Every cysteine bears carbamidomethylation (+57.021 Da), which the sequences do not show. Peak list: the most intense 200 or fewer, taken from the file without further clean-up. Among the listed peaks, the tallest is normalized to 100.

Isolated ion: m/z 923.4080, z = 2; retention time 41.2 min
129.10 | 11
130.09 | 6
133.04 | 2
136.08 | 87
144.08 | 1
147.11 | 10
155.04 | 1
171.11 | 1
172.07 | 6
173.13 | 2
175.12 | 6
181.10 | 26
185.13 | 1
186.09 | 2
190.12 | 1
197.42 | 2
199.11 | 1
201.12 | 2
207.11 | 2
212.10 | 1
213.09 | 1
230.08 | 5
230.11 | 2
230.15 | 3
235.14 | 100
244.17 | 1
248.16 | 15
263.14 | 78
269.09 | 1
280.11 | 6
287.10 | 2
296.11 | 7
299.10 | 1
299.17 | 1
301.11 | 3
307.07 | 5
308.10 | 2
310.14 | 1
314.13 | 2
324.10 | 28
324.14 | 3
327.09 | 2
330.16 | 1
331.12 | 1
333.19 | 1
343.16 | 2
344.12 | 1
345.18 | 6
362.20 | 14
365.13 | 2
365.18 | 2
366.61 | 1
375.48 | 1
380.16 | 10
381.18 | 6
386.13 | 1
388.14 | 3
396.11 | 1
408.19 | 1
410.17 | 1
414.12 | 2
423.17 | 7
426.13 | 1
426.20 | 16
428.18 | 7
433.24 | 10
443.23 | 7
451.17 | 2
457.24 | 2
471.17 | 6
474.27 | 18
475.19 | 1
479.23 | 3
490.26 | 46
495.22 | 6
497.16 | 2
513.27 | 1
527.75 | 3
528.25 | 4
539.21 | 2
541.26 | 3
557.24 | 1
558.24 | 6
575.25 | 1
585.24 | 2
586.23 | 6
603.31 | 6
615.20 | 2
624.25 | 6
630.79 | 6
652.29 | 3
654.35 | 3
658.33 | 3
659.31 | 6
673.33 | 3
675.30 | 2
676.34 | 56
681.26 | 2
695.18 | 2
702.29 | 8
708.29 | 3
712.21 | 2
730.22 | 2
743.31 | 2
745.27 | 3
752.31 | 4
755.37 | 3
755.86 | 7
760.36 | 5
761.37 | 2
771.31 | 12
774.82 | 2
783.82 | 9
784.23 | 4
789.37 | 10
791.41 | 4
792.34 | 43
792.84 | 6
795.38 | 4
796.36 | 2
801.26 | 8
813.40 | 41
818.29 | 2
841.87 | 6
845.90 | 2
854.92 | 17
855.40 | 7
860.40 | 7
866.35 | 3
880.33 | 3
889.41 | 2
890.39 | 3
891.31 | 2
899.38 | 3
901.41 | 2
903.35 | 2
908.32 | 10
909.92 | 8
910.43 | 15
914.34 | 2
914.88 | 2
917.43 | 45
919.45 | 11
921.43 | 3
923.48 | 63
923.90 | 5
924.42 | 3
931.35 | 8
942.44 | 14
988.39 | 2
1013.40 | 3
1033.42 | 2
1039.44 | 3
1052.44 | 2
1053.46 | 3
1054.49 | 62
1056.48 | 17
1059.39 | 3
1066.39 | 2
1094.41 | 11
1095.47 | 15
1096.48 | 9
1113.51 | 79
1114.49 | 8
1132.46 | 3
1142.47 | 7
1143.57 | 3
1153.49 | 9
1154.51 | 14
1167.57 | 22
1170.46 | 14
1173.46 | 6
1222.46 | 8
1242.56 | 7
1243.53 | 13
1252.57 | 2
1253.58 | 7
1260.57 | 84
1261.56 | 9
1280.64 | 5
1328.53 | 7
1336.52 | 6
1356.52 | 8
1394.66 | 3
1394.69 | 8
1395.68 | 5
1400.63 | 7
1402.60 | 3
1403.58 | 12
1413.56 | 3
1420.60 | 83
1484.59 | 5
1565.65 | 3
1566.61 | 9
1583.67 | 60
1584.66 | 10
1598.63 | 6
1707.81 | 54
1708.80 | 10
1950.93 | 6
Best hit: YVYCFGNEHWGANTK, confident, 99%
Formula: C84H112N22O24S | Intensity explained: 56% | Bond coverage: 14 of 14 | Source protein: GOLD domain-containing protein (SMACR_01608, A0A8S9A1G2) | Residues: 96-110 | Taxon: Sordaria macrospora | Measured neutral mass: 1844.801 Da | Order not shown by the fragments: none
Fragment matches:
130.09: y1-NH3
133.04: immonium C(cam)
136.08: immonium Y
147.11: y1
186.09: internal AN
230.15: y2-H2O
235.14: a2
248.16: y2
263.14: b2
280.11: internal CF-CO
296.11: internal YC-CO
301.11: internal GNE
308.10: internal CF
324.10: internal YC
345.18: y3-NH3
362.20: y3
365.13: internal CFG
408.19: b3-H2O
423.17: internal VYC
426.20: b3
433.24: y4
471.17: internal YCF
490.26: y5
558.24: a4
586.23: b4
630.79: y11++
658.33: y6-H2O
659.31: y6-NH3
676.34: y6
702.29: y12-NH3++
783.82: y13-NH3++
792.34: y13++
792.84: y13++ 13C
795.38: y7-H2O
796.36: y7-NH3
813.40: y7
841.87: y14++
914.88: parent-NH3++
942.44: y8
1033.42: b8
1056.48: y9
1113.51: y10
1142.47: a9
1170.46: b9
1242.56: y11-H2O
1243.53: y11-NH3
1260.57: y11
1402.60: y12-H2O
1403.58: y12-NH3
1413.56: b11
1420.60: y12
1484.59: b12
1565.65: y13-H2O
1583.67: y13
1584.66: y13 13C
1598.63: b13
Looks chimeric with: NGDGSSDNAIEPTNNIIHGAGEEPTTR/3 at m/z 922.76, with b2 172.07, y1 175.12, b3 287.10, b4 344.12, y4 474.27, y5 603.31, y7 789.37, b9 818.29, y8 860.40, y9 917.43, y10 1054.49, y11 1167.57, y13 1394.69

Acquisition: The biological material was derived from Sordaria macrospora. Sample conditions: strain: R19027 (wild type); genotype: wild type; genome: PRJNA391581; material: mycelium; time: 7 days; medium: BMM liquid medium; method: trypsin digestion, pH 8. Enzyme used for proteolysis: trypsin.